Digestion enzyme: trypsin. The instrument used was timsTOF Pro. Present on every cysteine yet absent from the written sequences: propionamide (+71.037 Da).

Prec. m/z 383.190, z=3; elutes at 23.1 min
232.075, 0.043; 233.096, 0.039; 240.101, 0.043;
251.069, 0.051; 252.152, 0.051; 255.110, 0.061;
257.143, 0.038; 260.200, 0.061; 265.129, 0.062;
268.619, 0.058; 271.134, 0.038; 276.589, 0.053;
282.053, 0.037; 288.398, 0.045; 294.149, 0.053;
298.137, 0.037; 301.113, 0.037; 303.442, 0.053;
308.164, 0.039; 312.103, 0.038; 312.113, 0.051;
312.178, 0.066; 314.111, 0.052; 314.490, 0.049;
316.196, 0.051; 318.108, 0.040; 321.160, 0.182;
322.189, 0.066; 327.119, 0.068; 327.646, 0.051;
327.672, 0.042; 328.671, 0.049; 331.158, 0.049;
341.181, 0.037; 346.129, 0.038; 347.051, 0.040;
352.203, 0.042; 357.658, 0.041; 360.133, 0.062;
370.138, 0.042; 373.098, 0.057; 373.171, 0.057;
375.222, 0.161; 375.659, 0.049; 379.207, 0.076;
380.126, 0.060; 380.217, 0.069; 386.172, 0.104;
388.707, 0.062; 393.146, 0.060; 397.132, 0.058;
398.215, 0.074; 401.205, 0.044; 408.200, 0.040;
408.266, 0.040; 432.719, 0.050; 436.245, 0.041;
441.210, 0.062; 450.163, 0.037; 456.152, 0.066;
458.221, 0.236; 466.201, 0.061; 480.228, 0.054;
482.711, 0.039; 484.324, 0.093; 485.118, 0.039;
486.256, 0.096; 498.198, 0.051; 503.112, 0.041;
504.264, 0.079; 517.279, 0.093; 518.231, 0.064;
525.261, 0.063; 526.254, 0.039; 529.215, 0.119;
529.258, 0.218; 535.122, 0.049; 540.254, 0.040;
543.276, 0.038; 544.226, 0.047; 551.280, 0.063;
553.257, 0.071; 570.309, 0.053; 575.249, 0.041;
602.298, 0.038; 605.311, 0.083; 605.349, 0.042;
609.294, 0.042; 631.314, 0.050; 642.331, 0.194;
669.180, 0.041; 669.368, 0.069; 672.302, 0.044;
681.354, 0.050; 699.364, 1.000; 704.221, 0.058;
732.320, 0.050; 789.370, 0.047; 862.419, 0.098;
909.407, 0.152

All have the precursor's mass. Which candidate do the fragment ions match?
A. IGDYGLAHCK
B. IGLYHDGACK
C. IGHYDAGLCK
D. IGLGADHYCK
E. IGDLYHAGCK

Final answer: A, IGDYGLAHCK.

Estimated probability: 0.99
Fragment annotation: 321.16 is y_2 | 458.22 is y_3 | 529.26 is y_4 | 265.13 is y_4^2+ | 642.33 is y_5 | 699.36 is y_6 | 862.42 is y_7 | 480.23 is y_8-H2O^2+ | 322.19 is internal-LAH | 379.21 is internal-GLAH